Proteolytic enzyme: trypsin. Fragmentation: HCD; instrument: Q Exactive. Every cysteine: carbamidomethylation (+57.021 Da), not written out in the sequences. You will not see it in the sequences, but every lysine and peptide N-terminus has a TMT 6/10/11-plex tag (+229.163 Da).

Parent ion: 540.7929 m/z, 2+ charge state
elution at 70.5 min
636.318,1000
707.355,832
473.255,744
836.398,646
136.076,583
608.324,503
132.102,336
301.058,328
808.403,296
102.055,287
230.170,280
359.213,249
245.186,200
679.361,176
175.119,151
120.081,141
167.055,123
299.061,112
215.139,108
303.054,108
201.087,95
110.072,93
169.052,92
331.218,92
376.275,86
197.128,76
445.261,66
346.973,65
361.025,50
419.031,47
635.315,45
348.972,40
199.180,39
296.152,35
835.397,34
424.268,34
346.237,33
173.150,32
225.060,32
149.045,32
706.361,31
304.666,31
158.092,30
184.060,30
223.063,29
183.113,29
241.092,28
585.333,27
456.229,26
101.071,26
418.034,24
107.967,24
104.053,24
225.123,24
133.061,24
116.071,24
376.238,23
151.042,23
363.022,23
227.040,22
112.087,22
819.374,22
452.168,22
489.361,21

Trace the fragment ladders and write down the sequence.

Precursor m/z 540.7929, charge 2+, neutral mass 1079.571 Da.

y ions: C-terminus first, starting mass water plus a proton (19.018):
y1 132.102: +113.084 = L/I
y2 245.186: +113.084 = L/I
y4 445.261: +200.075 = a gap that may be A + E (this step gives no order)
y5 608.324: +163.063 = Y
From the last y ion to the intact peptide (MH+): 472.25 = a gap that may be D + Q, or E + N, or G + W, after taking off the terminal +229.16 (this step gives no order)

Take a proton (1.007) as the start and read the b series from the N-terminus:
b1 359.213: +358.206 = E with the terminal +229.16
b2 473.255: +114.042 = N
b3 636.318: +163.063 = Y
b4 707.355: +71.037 = A
b5 836.398: +129.043 = E
From the last b ion up to MH+ less water: 226.17 = a gap consistent with L/I + L/I

Matched to ENYAELL, 1079.570 Da calc. The mass differences alone cannot distinguish L from I.

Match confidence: fairly high
Matched peaks: immonium E = 102.06, y1 = 132.10, immonium Y = 136.08, AE internal = 201.09, intact tag = 230.17, y2 = 245.19, a1 = 331.22, b1 = 359.21, y4 = 445.26, b2-17 = 456.23, b2 = 473.26, y5 = 608.32, b3 = 636.32, a4 = 679.36, b4 = 707.36, a5 = 808.40, b5-17 = 819.37, b5 = 836.40